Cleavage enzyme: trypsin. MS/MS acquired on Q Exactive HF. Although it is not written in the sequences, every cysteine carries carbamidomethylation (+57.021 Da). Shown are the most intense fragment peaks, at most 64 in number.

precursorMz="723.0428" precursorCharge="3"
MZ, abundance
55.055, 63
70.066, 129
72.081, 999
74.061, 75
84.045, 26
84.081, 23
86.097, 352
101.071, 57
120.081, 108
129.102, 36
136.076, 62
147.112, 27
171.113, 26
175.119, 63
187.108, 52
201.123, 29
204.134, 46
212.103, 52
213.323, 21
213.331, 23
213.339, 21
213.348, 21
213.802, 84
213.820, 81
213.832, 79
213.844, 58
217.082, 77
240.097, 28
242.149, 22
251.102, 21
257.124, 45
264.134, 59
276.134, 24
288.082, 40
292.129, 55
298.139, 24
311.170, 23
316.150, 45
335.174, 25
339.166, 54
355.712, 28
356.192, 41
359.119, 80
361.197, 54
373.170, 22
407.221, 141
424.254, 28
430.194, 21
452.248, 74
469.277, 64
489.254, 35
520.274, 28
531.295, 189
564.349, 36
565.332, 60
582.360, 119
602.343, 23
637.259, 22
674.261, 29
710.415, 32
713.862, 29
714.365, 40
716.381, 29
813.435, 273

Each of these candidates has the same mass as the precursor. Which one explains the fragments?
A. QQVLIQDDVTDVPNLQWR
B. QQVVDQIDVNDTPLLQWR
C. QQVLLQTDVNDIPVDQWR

QQVLIQDDVTDVPNLQWR, choice A. Per candidate, the matched b and y ions number 12 for A, 6 for B and 8 for C.

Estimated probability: 99%
Labelled peaks: 175.119 y1 | 361.197 y2 | 489.254 y3 | 602.343 y4 | 716.381 y5 | 813.435 y6 | 407.221 y6^2 | 257.124 b2 | 356.192 b3 | 469.277 b4 | 582.360 b5 | 710.415 b6 | 240.097 b2-17 | 339.166 b3-17 | 452.248 b4-17 | 564.349 b5-18 | 565.332 b5-17 | 101.071 a1 | 201.123 internal VT | 212.103 internal PN | 217.082 internal TD | 242.149 internal IQ | 298.139 internal DVT-18 | 311.170 internal VPN | 316.150 internal DVT | 359.119 internal QDD | 424.254 internal VPNL | 70.066 immonium P | 72.081 immonium V | 74.061 immonium T | 84.045 immonium Q-17 | 86.097 immonium L/I